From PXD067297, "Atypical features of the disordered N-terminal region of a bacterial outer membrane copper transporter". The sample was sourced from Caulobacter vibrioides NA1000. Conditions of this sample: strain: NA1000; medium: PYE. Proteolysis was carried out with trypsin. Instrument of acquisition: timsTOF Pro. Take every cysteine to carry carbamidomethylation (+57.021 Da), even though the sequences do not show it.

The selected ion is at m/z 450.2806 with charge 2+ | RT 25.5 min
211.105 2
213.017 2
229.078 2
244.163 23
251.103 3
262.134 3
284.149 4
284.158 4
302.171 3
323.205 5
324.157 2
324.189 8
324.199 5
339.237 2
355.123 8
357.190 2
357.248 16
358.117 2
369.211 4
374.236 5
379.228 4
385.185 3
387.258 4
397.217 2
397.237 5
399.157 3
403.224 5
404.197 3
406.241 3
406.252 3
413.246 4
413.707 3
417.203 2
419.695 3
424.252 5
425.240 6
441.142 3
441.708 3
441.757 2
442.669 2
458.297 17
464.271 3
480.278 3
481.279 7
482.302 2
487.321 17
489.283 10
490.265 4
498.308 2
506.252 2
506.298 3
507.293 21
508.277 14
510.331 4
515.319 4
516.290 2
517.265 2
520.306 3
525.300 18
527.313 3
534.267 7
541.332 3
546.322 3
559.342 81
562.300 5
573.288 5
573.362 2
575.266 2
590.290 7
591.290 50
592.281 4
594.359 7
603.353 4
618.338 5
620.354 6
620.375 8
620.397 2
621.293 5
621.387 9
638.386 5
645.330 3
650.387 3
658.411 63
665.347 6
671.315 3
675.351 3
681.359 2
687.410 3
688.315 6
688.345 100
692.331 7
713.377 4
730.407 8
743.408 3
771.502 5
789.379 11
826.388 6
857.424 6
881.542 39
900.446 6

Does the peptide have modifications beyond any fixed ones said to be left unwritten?
Modifications to report: none.

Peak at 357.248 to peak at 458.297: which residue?
Gap of 101.049 observed, consistent with residue mass 101.048 for threonine (T).

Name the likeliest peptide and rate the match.
- QIVTTLPK (confidence 99%)

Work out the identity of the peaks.
y2 (244.163) | internal VTT-H2O (284.158) | internal VTT (302.171) | b3-H2O (323.205) | b3-NH3 (324.189) | y3-H2O (339.237) | y3 (357.248) | b4-H2O (424.252) | b4-NH3 (425.240) | y4 (458.297) | b5-H2O (525.300) | y5-H2O (541.332) | y5 (559.342) | b6-H2O (638.386) | y6 (658.411) | y7 (771.502)